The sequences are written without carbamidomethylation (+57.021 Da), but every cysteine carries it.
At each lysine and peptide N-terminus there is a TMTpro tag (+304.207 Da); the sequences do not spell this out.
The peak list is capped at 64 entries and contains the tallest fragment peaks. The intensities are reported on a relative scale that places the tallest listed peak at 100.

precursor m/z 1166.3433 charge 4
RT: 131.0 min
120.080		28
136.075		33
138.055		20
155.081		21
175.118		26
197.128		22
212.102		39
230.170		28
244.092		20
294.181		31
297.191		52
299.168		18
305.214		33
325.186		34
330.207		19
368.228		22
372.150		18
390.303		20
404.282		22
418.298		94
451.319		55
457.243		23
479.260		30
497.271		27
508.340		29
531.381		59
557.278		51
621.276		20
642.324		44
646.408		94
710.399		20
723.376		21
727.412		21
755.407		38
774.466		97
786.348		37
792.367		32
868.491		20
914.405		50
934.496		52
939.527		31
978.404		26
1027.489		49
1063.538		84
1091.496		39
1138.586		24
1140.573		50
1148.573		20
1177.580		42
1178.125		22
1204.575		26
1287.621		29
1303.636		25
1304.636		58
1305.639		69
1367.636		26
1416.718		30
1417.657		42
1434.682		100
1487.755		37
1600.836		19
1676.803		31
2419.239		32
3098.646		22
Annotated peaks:
175.12  y1+ +R
621.28  y5+
978.40  y8+ +QND
1091.50  y9+ +L
1204.58  y10+ +L
1367.64  y11+ +Y
2419.24  y21+
418.30  b1+ +L
531.38  b2+ +L
646.41  b3+ +D
774.47  b4+ +Q
934.50  b5+ +C
1063.54  b6+ +E
1177.58  b7+ +N
1305.64  b8+ +Q
1434.68  b9+ +E
1676.80  b11+ +LE
557.28  y5-CH4SO+
786.35  y7-CH4SO+
914.41  y8-CH4SO+
1027.49  y9-CH4SO+
1140.57  y10-CH4SO+
1303.64  y11-CH4SO+
1416.72  y12-CH4SO+
1487.76  y13-CH4SO+
1600.84  y14-CH4SO+
1287.62  b8-H2O+
1417.66  b9-NH3+
390.30  a1+
155.08  internal-PG
197.13  internal-PV
212.10  internal-PGG
244.09  internal-DQ
294.18  internal-PPV
325.19  internal-PGGI
372.15  internal-ENQ
457.24  internal-PPVY
497.27  internal-PGGIAT
642.32  internal-PPVYGQ
136.08  immonium Y
305.21  cleaved tag
Proposed peptide: LLDQCENQELEAPGGIATPPVYGQLLALYLLQNDM(ox)NNAR
Estimated confidence: 90%
PTMs: oxidation on M35; Formula: C197[13C]7H326N52[15N]2O66S2; Calculated mass: 4661.3430 Da; Precursor error: +0.2 ppm; Intensity explained: 72%; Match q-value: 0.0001; Protein's organism: Mus musculus; Order not shown by the fragments: L10-E11, A12-T18, P19-L28, Q32-D34, M35-A38

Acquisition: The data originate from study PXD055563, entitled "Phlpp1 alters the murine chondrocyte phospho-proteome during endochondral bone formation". The sample was sourced from Mus musculus. Sample conditions: material: chondrocytes; extract: total protein (unenriched); fraction: 10. Protein digestion was performed with trypsin. What were the spectra measured on? Orbitrap Fusion Lumos.